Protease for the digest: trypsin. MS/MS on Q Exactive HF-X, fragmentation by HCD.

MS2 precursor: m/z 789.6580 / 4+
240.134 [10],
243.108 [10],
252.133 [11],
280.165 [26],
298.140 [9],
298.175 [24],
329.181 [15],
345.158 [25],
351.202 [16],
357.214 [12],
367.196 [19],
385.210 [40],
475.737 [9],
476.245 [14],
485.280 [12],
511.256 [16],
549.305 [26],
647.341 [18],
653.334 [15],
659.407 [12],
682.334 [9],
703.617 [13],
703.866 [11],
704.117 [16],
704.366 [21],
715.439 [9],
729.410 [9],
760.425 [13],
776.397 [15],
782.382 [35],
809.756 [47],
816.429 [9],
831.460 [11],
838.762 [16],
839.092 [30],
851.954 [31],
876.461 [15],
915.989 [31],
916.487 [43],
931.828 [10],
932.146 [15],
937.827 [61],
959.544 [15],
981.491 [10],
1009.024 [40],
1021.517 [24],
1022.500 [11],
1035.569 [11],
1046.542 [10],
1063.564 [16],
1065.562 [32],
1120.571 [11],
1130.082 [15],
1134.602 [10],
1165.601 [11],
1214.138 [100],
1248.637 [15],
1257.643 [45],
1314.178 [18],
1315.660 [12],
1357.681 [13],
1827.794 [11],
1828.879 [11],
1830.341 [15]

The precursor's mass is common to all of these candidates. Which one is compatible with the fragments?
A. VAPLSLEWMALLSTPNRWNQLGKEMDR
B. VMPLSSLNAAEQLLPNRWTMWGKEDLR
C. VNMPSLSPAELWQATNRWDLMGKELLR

It's C: VNMPSLSPAELWQATNRWDLMGKELLR. In terms of matched b and y ions, the counts are 0 for A, 1 for B and 18 for C.

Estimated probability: 0.99
Peak identities: 1214.138 (y_20²⁺); 937.827 (y_24³⁺); 809.756 (y_20³⁺); 1257.643 (y_21²⁺); 916.487 (y_15²⁺ M+1); 1009.024 (y_16²⁺); 1065.562 (y_17²⁺); 851.954 (y_14²⁺); 915.989 (y_15²⁺); 839.092 (y_21³⁺ M+1); 280.165 (int. PSL-H2O); 345.158 (b_3); 298.175 (int. PSL); 704.366 (y_24⁴⁺ M+3); 1314.178 (y_22²⁺); 838.762 (y_21³⁺); 704.117 (y_24⁴⁺ M+2); 1130.082 (y_18²⁺); 1248.637 (y_21-H2O²⁺); 876.461 (y_22³⁺); 1357.681 (y_23²⁺); 703.617 (y_24⁴⁺); 1165.601 (y_19²⁺); 703.866 (y_24⁴⁺ M+1); 981.491 (y_25³⁺); 816.429 (y_13²⁺); 298.140 (int. PAE); 715.439 (y_6)